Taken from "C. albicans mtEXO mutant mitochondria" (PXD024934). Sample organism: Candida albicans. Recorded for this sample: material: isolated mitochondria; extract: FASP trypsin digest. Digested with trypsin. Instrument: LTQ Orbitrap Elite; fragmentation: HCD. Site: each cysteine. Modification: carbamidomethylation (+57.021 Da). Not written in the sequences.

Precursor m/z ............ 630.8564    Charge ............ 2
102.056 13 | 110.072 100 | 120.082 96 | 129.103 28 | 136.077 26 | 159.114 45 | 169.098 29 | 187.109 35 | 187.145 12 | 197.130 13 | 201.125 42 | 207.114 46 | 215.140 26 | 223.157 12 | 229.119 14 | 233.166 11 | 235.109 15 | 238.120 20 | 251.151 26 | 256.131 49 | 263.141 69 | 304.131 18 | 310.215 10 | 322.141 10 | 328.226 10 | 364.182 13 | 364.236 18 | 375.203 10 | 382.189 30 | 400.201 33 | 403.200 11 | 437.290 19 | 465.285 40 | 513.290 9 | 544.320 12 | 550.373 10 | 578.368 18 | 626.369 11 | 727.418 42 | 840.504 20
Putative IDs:
1) VSSFITLLHPF (secure, 99%)
Chemical formula: C62H93N13O15; Error: +5.4 ppm; Intensity explained: 78%; Protein match: Acetolactate synthase regulatory subunit (ILV6, A0A1D8PLB7); Organism: Candida albicans; Cleavage: one end was not made by the enzyme; Order taken from the database: V1-S2, S3-F4, P10-F11
Assignments: y2+ 263.14, y3+ 400.20, y4+ 513.29, y5+ 626.37, y6+ 727.42, y7+ 840.50, b2+ 187.11, y3-H2O+ 382.19, b2-H2O+ 169.10, b3-H2O+ 256.13, b4-H2O+ 403.20, a2+ 159.11, internal-IT-CO 187.15, internal-IT-H2O 197.13, internal-SF-CO 207.11, internal-IT 215.14, internal-LH-CO 223.16, internal-SF 235.11, internal-LH 251.15, internal-SSF-H2O 304.13, internal-ITL-H2O 310.22, internal-SSF 322.14, internal-ITL 328.23, internal-LLH 364.24, internal-TLLH 465.29, imm H 110.07, imm F 120.08